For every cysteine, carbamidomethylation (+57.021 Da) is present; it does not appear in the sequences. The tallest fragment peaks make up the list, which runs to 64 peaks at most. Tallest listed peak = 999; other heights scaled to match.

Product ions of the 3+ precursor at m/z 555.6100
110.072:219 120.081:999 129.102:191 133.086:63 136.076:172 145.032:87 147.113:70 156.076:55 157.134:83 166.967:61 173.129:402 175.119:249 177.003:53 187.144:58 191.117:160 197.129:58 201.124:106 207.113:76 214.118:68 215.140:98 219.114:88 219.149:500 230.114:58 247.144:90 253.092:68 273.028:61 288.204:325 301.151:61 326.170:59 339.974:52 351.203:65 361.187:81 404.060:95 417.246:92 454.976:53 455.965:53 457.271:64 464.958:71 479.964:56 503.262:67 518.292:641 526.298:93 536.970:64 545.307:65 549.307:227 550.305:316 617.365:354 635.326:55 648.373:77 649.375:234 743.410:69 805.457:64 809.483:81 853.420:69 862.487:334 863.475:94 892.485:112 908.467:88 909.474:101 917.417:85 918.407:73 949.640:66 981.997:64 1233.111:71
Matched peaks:
* 175.119 = y1
* 288.204 = y2
* 417.246 = y3
* 518.292 = y4
* 617.365 = y5
* 215.140 = b2
* 457.271 = b4
* 917.417 = b8
* 197.129 = b2-H2O
* 187.144 = a2
Best candidate: ITLETDEDMVTEIR
ID confidence: probable
Modifications: none | Molecular formula: C69H117N17O28S | Calculated monoisotopic mass: 1663.7975 Da | Protein: Splicing factor 3B subunit 3 (SF3B3, Q15393) | Residues: 313-326 | Order not fixed by the main ion series: I1-T2, L3-E4, T5-D8

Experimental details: The sample is from Homo sapiens. Digestion enzyme: trypsin. Fragmentation type: HCD.